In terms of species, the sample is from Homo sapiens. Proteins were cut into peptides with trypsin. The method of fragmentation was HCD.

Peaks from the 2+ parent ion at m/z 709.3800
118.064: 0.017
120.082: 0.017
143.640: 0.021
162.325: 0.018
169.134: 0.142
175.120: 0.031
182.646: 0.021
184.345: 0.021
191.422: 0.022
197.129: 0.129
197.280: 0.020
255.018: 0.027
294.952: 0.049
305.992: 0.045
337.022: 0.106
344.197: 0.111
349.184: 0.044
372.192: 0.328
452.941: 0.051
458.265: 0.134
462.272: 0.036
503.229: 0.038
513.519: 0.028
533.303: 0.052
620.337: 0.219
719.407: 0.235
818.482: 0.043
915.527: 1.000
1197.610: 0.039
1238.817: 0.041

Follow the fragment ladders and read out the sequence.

The precursor is at m/z 709.3800, its charge is 2+, and its neutral mass is 1416.745 Da.

y fragments, read from the C-terminus, starting with one water and one proton (19.018):
y1 175.120: +156.102 = R
y3 349.184: +174.064 = perhaps S + S
y4 462.272: +113.088 = L/I
y5 533.303: +71.031 = A
y6 620.337: +87.034 = S
y7 719.407: +99.070 = V
y8 818.482: +99.075 = V
y9 915.527: +97.045 = P
Difference between MH+ and the last y ion: 502.23 = residues not identified by this step

Here is the b series, read from the N-terminus and starting from a proton (1.007):
b ion 372.192: +371.185 = residues not identified by this step
b ion 503.229: +131.037 = M

These steps get as far as {371.185}MPVVSAL{174.064}R, leaving the gaps open. L is written for L/I.

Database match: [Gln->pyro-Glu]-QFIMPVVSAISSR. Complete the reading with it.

- [Gln->pyro-Glu]-QFI: calculated 371.185, observed 371.185
- SS: calculated 174.064, observed 174.064
Calculated mass 1416.744 Da; observed 1416.745 Da.

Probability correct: 99%
Explained peaks: Imm-F (120.082) | int. PV-CO (169.134) | y1 (175.120) | int. PV (197.129) | a3 (344.197) | y3 (349.184) | b3 (372.192) | y9 2+ (458.265) | y4 (462.272) | b4 (503.229) | y5 (533.303) | y6 (620.337) | y7 (719.407) | y8 (818.482) | y9 (915.527)